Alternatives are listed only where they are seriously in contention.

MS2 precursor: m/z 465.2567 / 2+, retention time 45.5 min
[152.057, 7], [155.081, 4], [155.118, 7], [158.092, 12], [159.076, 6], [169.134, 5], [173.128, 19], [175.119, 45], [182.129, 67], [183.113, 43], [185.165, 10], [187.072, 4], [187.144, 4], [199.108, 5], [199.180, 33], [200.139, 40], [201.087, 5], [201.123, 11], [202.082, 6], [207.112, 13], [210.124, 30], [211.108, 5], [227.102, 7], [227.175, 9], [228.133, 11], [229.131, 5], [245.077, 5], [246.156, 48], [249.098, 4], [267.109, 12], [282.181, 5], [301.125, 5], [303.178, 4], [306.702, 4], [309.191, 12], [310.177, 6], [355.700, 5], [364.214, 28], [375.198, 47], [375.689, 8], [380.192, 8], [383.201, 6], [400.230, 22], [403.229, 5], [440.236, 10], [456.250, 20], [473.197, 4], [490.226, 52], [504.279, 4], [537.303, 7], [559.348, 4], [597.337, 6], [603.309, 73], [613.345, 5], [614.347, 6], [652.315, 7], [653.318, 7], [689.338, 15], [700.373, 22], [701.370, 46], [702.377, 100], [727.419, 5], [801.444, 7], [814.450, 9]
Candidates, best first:
  QVVLDEAR (prob. 99%)
Mods: none; Chemical formula: C39H68N12O14; Calculated monoisotopic mass: 928.4978 Da; Cleavages seen: 7 of 7; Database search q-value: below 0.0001; Protein match: Arabinose 5-phosphate isomerase (kdsD, Q5LWM9); Protein's organism: Ruegeria pomeroyi; Measured neutral mass: 928.499 Da; Residues whose order the peaks leave open: none
Marked peaks: y1-17 (158.092), y1 (175.119), a2 (200.139), EA internal (201.087), b2-18 (210.124), b2-17 (211.108), b2 (228.133), y2-17 (229.131), DE internal (245.077), y2 (246.156), b3-18 (309.191), b3-17 (310.177), y3 (375.198), precursor-18^2 (456.250), y4-17 (473.197), y4 (490.226), b5-18 (537.303), y5 (603.309), y6 (702.377), y7 (801.444)
Probable co-eluting peptide: ILSNVPAGR [z=2] - b2 (227.175), y3 (303.178), y4 (400.230), y6 (613.345), y7 (700.373)

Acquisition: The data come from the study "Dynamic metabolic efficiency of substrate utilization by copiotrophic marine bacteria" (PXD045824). The study's record names Alteromonas macleodii and Ruegeria pomeroyi DSS-3. The sample was digested using trypsin. Spectra from Orbitrap Fusion.